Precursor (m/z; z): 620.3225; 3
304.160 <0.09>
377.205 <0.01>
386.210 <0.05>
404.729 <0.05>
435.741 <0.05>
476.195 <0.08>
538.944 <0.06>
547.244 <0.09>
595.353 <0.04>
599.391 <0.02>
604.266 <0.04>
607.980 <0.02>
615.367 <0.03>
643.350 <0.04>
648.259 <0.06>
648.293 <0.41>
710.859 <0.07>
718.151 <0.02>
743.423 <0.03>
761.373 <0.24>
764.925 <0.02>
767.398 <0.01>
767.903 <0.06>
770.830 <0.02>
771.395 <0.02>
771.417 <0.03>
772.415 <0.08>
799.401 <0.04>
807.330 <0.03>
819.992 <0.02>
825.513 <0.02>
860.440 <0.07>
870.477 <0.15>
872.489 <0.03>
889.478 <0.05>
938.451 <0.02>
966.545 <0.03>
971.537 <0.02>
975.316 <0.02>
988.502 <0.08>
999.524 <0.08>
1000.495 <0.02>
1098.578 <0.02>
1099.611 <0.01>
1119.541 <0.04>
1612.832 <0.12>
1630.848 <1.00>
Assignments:
1630.848: y13
648.293: y5
761.373: y6
1612.832: y13-H2O
547.244: y4
304.160: y2
988.502: y8
999.524: b8
860.440: y7
710.859: y11^2+
595.353: b5
643.350: int(PIRFE)
1098.578: b9
767.398: y12^2+
Assignment: DLPIRFEQVITNEER, probability 0.99
Elemental formula: C81H131N23O27; Precursor mass error: -6.9 ppm; Matched intensity: 65%; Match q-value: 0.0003; Neutral mass: 1857.946 Da; Residues whose order the peaks leave open: D1-L2, F6-E7, N12-E13, E14-R15

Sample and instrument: The proteins underwent trypsin digestion.